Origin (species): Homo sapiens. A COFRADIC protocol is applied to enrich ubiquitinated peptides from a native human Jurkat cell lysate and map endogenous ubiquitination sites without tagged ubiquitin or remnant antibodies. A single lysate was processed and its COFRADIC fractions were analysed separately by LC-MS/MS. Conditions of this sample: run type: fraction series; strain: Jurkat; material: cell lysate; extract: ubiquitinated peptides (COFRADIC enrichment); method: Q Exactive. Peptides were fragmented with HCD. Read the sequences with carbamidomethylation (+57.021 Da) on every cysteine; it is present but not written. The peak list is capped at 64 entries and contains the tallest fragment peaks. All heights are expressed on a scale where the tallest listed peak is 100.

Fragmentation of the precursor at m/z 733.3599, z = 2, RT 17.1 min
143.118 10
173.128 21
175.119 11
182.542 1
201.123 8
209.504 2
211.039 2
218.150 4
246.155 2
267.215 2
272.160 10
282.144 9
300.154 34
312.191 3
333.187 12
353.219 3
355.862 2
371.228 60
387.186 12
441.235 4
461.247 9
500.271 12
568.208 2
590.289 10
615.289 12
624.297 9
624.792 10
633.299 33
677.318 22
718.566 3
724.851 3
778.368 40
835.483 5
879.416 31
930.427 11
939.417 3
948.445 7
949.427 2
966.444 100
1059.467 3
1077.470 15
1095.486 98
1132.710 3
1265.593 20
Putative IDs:
1. SLK[Acetyl]ESTTSEQSAR | 98%
PTMs: acetylation on K3
Error: -0.3 ppm
Intensity explained: 91%
Bond coverage: 11 of 12
Protein match: ATP synthase F(1) complex subunit gamma, mitochondrial (ATP5F1C, P36542)
Location: 241-253
Species: Homo sapiens
Measured neutral mass: 1464.705 Da
Residues whose order the peaks leave open: S1-L2
What each peak is:
immonium K(ac)	143.12
a2	173.13
y1	175.12
b2	201.12
y2	246.16
internal K[Acetyl]E-CO	272.16
internal K[Acetyl]E-H2O	282.14
internal K[Acetyl]E	300.15
y3	333.19
b3-H2O	353.22
b3	371.23
internal K[Acetyl]ES	387.19
y4	461.25
b4	500.27
y5	590.29
y11-H2O(2+)	624.30
y11-NH3(2+)	624.79
y11(2+)	633.30
y6	677.32
parent-NH3(2+)	724.85
y7	778.37
y8	879.42
y9-H2O	948.45
y9-NH3	949.43
y9	966.44
y10-H2O	1077.47
y10	1095.49
y11	1265.59